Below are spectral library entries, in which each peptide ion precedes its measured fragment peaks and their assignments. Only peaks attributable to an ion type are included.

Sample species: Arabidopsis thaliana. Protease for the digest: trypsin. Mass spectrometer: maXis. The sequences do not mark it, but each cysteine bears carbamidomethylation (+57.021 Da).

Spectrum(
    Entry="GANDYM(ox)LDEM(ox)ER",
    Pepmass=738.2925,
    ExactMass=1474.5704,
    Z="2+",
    productMz=[358.137,451.194,516.244,580.237,631.270,668.231,695.262,706.292,808.351,891.388,955.385,1054.447,1118.449,1169.475],
    relInt=[21,21,21,47,27,15,77,27,100,58,59,20,54,18],
    ion=["b4","y3","y4-64","y4","y5-64","b6","y5","parent-64^2","y6","y7-64","y7","y8-64","y8","y9-64"]
)
ID confidence: very high, 99%